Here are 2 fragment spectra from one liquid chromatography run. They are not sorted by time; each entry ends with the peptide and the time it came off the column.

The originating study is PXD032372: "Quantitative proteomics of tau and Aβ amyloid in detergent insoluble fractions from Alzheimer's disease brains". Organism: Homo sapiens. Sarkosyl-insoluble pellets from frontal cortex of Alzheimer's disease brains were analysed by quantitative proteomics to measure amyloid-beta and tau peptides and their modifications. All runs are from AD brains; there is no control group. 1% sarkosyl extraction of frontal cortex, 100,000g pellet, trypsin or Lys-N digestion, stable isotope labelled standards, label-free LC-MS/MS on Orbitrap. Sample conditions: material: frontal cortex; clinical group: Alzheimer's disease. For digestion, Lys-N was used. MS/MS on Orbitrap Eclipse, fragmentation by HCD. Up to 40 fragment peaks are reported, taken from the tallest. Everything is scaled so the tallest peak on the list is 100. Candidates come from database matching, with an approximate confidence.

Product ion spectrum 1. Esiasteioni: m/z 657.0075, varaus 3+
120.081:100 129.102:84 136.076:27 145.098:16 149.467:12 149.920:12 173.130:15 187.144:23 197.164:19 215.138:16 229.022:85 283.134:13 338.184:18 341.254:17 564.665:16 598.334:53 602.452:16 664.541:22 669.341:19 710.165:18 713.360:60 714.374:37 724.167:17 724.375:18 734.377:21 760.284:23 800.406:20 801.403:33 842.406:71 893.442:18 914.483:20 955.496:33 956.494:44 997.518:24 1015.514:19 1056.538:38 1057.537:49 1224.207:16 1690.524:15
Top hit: KVIPDC[+57.0215]SLTLEDFLRY (99%)
Matched peaks: 120.081 [immonium F], 842.406 [y6+], 713.360 [b6+], 598.334 [y4+], 1057.537 [y8+ 13C], 1056.538 [y8+], 955.496 [y7+], 136.076 [immonium Y], 997.518 [b9-NH3+], 800.406 [b7+], 338.184 [y2+], 341.254 [b3+]
Elution time: 100.4 minutes

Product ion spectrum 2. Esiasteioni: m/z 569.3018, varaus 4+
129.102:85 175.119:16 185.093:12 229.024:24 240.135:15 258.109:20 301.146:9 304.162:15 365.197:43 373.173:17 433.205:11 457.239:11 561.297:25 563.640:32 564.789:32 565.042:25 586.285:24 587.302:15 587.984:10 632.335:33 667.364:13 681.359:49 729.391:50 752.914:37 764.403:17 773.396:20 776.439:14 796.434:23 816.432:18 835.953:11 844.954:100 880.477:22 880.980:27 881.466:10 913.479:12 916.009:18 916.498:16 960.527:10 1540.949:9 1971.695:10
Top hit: KEN[+0.9840]AAAPSPVRAPAPSPAKEER (95%)
Matched peaks: 844.954 [y16++], 729.391 [y6+], 681.359 [b14++], 365.197 [y6++], 752.914 [y14++], 632.335 [y5+], 563.640 [y16+++], 564.789 [prec-H2O++++], 880.980 [y17++ 13C], 561.297 [y4+], 565.042 [prec-NH3++++], 586.285 [b6+], 796.434 [y15++], 880.477 [y17++], 258.109 [internal N[+0.9840]AA], 773.396 [b16++], 916.009 [y18++], 816.432 [y7+], 373.173 [b3+], 764.403 [b16-H2O++], 175.119 [y1+], 240.135 [b2-H2O+], 304.162 [y2+], 185.093 [internal PS], 913.479 [y8+], 457.239 [y8++], 433.205 [y3+], 835.953 [y16-H2O++]
Elution time: 28.9 minutes